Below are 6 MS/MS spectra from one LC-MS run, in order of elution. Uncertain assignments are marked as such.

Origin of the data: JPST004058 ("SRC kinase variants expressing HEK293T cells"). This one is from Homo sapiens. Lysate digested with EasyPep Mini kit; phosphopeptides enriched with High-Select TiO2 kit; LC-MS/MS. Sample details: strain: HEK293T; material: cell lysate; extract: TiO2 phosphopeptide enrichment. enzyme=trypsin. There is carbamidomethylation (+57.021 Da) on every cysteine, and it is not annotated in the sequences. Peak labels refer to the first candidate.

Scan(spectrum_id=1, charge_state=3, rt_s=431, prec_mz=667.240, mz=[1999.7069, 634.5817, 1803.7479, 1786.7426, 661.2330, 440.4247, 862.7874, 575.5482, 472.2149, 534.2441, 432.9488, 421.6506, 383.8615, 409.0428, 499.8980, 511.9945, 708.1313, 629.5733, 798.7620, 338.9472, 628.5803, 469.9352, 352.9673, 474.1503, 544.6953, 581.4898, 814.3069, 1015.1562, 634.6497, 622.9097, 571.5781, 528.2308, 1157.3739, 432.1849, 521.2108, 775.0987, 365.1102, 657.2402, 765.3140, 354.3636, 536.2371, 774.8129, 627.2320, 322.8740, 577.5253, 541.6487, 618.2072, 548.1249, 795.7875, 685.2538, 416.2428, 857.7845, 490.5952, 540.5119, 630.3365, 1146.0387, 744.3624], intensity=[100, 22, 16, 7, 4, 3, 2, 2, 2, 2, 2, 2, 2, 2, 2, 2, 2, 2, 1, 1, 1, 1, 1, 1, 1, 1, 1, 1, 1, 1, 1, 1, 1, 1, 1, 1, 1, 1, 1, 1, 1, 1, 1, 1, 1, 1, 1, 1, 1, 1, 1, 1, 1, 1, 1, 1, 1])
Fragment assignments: b8-H3PO4++ = 472.2149 | y4 = 534.2441 | y8++ = 544.6953 | b10-H3PO4++ = 627.2320 | precursor-H3PO4+++ = 634.5817 | precursor-H2O+++ = 661.2330 | b13++ = 862.7874 | y9-H3PO4 = 1157.3739 | precursor = 1999.7069
Assignment: KRSEDES[Phospho]ET[Phospho]EDEEEK
How sure: 0.50
Alternatives: KRS[Phospho]EDESET[Phospho]EDEEEK (0.35); KRS[Phospho]EDES[Phospho]ETEDEEEK (0.10)
Localization is not certain.
Protein match: DNA replication licensing factor MCM3 (MCM3, P25205)
Organism: Homo sapiens

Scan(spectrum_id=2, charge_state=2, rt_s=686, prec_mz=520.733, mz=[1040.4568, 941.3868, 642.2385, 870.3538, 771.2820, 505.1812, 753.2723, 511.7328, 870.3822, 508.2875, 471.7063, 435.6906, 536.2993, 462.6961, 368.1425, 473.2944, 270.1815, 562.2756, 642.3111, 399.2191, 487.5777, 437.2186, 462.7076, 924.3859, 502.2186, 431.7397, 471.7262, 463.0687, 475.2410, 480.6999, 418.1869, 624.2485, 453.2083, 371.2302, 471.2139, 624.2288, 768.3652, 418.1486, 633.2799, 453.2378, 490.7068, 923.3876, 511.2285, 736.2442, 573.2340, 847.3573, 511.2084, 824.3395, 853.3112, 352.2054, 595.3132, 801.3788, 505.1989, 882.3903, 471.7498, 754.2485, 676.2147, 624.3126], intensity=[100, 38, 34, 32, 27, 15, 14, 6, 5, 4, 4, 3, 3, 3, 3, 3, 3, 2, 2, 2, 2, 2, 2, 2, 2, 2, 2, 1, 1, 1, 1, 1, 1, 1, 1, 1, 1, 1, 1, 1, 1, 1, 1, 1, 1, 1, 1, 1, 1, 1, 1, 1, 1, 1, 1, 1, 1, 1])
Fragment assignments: b3 = 270.1815 | a4 = 371.2302 | b4 = 399.2191 | y2 = 418.1486 | internal VEHS = 453.2083 | y3 = 505.1812 | y4-H2O = 624.2288 | y4 = 642.2385 | y5-H2O = 753.2723 | y5-NH3 = 754.2485 | y5 = 771.2820 | y6 = 870.3538 | y7 = 941.3868 | precursor = 1040.4568
Assignment: VAVEHSY[Phospho]R
How sure: 0.99
Share of listed intensity explained: 76%
Protein match: Zinc finger protein 574 (ZNF574, Q6ZN55)
Organism: Homo sapiens
Residues the ladder does not order: Y7-R8

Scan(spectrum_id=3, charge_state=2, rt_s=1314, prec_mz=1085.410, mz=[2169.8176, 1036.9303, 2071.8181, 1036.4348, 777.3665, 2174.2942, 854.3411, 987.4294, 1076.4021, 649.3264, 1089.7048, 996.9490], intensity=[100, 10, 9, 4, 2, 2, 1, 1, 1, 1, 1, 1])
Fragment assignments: y7 = 777.3665 | b7 = 854.3411 | precursor-H3PO4++ = 1036.4348 | precursor-H2O++ = 1076.4021 | precursor = 2169.8176
Assignment: KDS[Phospho]NELSDS[Phospho]AGEEDSADLK
How sure: 0.25
Alternatives: KDSNELS[Phospho]DS[Phospho]AGEEDSADLK (0.15); KDS[Phospho]NELS[Phospho]DSAGEEDSADLK (0.10)
Localization is not certain.

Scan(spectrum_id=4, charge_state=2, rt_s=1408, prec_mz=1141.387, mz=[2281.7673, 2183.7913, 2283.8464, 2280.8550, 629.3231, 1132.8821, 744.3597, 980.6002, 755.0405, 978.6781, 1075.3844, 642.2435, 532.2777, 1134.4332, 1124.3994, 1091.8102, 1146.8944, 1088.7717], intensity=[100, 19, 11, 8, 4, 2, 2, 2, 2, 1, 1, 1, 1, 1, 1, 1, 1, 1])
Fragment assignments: y5 = 532.2777 | y6 = 629.3231 | y7 = 744.3597 | y10-NH3 = 1124.3994 | precursor-NH3++ = 1132.8821 | precursor = 2281.7673
Assignment: TWDDDS[Phospho]DPES[Phospho]ETDPDAQAK
How sure: 0.20
Alternatives: TWDDDS[Phospho]DPESET[Phospho]DPDAQAK (0.10); T[Phospho]WDDDSDPES[Phospho]ETDPDAQAK (0.10); TWDDDSDPES[Phospho]ET[Phospho]DPDAQAK (0.05)
Localization is not certain.

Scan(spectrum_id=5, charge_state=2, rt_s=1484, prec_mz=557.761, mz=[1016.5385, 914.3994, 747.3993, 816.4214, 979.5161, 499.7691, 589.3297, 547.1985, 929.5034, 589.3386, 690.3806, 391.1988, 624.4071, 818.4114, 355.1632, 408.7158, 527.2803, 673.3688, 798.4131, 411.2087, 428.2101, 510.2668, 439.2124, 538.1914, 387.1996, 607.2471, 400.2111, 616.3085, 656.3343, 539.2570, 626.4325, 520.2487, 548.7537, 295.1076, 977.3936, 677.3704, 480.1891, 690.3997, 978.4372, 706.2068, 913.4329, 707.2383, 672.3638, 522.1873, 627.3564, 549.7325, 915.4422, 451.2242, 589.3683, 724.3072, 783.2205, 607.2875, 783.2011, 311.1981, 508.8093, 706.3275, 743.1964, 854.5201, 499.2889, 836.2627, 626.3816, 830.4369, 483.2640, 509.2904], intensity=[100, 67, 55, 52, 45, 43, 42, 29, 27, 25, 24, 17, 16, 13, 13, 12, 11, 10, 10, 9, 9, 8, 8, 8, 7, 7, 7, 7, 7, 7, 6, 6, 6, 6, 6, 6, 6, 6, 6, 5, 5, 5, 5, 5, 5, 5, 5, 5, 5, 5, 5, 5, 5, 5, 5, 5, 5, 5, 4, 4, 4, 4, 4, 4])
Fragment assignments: y3 = 391.1988 | y8-H3PO4++ = 408.7158 | b5-H3PO4 = 428.2101 | b6-H3PO4 = 527.2803 | precursor-H2O++ = 548.7537 | y5 = 589.3297 | b6-H2O = 607.2471 | y6-H2O = 672.3638 | y6 = 690.3806 | b7-H2O = 706.3275 | y7 = 747.3993 | y8-H3PO4 = 816.4214 | y8 = 914.3994 | y9-H3PO4 = 929.5034
Assignment: SLS[Phospho]GTVVSER
How sure: 0.99
Share of listed intensity explained: 39%
Protein match: Ubiquitin carboxyl-terminal hydrolase 54 (USP54, Q70EL1)
Organism: Homo sapiens
Residues the ladder does not order: S1-L2, S8-R10

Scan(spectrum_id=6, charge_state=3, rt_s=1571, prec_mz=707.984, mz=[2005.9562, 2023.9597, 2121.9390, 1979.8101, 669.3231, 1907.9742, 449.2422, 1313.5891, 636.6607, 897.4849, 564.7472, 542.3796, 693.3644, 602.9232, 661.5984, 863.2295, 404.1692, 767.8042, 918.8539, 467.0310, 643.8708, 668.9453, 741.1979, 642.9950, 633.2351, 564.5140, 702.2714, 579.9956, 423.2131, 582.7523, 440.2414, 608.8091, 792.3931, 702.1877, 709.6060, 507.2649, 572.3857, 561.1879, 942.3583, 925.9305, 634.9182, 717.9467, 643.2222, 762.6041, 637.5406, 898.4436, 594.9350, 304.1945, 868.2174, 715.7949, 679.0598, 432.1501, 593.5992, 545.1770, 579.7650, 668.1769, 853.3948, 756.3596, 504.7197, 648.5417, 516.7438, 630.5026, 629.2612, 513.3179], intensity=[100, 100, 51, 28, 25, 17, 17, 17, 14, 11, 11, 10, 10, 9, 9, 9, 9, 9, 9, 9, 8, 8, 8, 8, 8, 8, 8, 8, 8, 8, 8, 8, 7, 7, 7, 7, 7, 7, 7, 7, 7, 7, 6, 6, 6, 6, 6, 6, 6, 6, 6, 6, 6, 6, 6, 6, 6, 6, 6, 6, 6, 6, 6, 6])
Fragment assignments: y8-H2O++ = 440.2414 | y8++ = 449.2422 | y4 = 513.3179 | b8 = 693.3644 | b15-H2O++ = 767.8042 | y8 = 897.4849 | precursor = 2121.9390
Assignment: ASAGHVAVS[Phospho]S[Phospho]PTPETGPLQR
How sure: 0.30
Alternatives: ASAGHVAVSS[Phospho]PT[Phospho]PETGPLQR (0.20); ASAGHVAVS[Phospho]SPT[Phospho]PETGPLQR (0.10)
Localization is not certain.